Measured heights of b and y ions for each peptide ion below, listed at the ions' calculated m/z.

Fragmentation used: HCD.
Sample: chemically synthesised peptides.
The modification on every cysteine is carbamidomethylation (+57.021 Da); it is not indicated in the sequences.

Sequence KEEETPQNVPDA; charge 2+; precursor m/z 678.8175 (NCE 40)
{205.082, 13} = y2
{258.145, 4} = b2
{302.135, 100} = y3
{387.187, 4} = b3
{401.203, 2} = y4
{516.230, 4} = b4
{617.278, 22} = b5
{714.330, 3} = b6
{842.389, 10} = b7
{956.432, 7} = b8
{1055.500, 3} = b9

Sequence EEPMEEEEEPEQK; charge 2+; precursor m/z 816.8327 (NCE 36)
{147.113, 7} = y1
{259.092, 27} = b2
{275.171, 19} = y2
{356.145, 8} = b3
{404.214, 3} = y3
{487.186, 17} = b4
{501.267, 100} = y4
{616.228, 10} = b5
{630.309, 10} = y5
{687.790, 8} = y11²⁺
{745.271, 8} = b6
{759.352, 10} = y6
{874.313, 11} = b7
{888.395, 13} = y7
{1017.437, 17} = y8
{1146.480, 21} = y9
{1277.520, 12} = y10
{1374.573, 5} = y11

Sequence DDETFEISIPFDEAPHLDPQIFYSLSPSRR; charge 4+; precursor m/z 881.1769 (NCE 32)
{175.119, 11} = y1
{231.061, 18} = b2
{360.104, 15} = b3
{461.151, 13} = b4
{608.220, 7} = b5
{613.338, 3} = y10²⁺
{638.339, 8} = y16³⁺
{705.032, 3} = y18³⁺
{725.894, 59} = y12²⁺
{737.262, 7} = b6
{743.375, 5} = y19³⁺
{783.407, 8} = y13²⁺
{792.397, 7} = y20³⁺
{824.748, 100} = y21³⁺
{839.949, 5} = y14²⁺
{862.443, 13} = y22³⁺
{891.454, 3} = y23³⁺
{908.479, 5} = y15²⁺
{957.005, 59} = y16²⁺
{965.516, 3} = y8
{992.524, 15} = y17²⁺
{1057.045, 11} = y18²⁺
{1112.585, 3} = y9
{1114.558, 8} = y19²⁺
{1188.093, 7} = y20²⁺
{1236.619, 56} = y21²⁺
{1336.677, 5} = y23²⁺
{1450.780, 18} = y12

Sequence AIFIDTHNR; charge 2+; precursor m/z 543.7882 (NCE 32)
{175.119, 6} = y1
{185.128, 43} = b2
{264.138, 3} = y4²⁺
{289.162, 9} = y2
{321.651, 8} = y5²⁺
{332.197, 23} = b3
{378.193, 15} = y6²⁺
{426.221, 11} = y3
{451.728, 55} = y7²⁺
{508.270, 6} = y8²⁺
{527.268, 49} = y4
{642.295, 100} = y5
{755.379, 58} = y6
{902.448, 96} = y7

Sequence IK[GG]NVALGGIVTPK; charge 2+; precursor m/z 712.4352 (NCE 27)
{147.113, 10} = y1
{244.166, 37} = y2
{345.213, 25} = y3
{356.229, 28} = b2
{444.282, 4} = y4
{470.272, 14} = b3
{569.341, 20} = b4
{614.387, 4} = y6
{640.378, 15} = b5
{655.893, 34} = y12²⁺
{671.409, 41} = y7
{753.462, 15} = b6
{784.493, 30} = y8
{810.483, 4} = b7
{855.530, 64} = y9
{867.505, 4} = b8
{954.598, 22} = y10
{980.589, 6} = b9
{1068.641, 100} = y11
{1079.657, 10} = b10
{1180.705, 17} = b11

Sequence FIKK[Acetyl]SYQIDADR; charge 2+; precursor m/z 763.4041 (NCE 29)
{175.119, 20} = y1
{261.160, 8} = b2
{290.146, 5} = y2
{361.183, 24} = y3
{389.255, 6} = b3
{476.210, 10} = y4
{559.360, 25} = b4
{569.280, 2} = y9²⁺
{589.294, 12} = y5
{633.328, 100} = y10²⁺
{646.392, 6} = b5
{689.870, 12} = y11²⁺
{717.353, 12} = y6
{880.416, 21} = y7
{967.448, 80} = y8
{1050.598, 2} = b8
{1137.553, 66} = y9
{1165.625, 4} = b9
{1265.648, 27} = y10
{1351.689, 1} = b11

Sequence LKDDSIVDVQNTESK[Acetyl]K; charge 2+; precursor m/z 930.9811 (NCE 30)
{147.113, 12} = y1
{242.186, 28} = b2
{317.218, 24} = y2
{357.213, 17} = b3
{404.250, 37} = y3
{472.240, 31} = b4
{533.293, 15} = y4
{559.272, 27} = b5
{634.341, 22} = y5
{672.356, 37} = b6
{748.384, 29} = y6
{771.425, 34} = b7
{874.439, 33} = y15²⁺
{876.442, 45} = y7
{886.452, 27} = b8
{975.511, 50} = y8
{985.520, 19} = b9
{1090.537, 98} = y9
{1113.579, 5} = b10
{1189.606, 100} = y10
{1302.690, 21} = y11
{1389.722, 23} = y12
{1504.749, 12} = y13
{1619.776, 34} = y14

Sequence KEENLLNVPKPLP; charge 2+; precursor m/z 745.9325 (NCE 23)
{116.071, 21} = y1
{326.207, 29} = y3
{551.355, 36} = y5
{614.314, 7} = b5
{631.859, 14} = b11²⁺
{650.424, 7} = y6
{688.401, 100} = b12²⁺
{727.398, 29} = b6
{764.466, 14} = y7
{841.441, 14} = b7
{877.551, 14} = y8
{940.510, 64} = b8
{1165.658, 29} = b10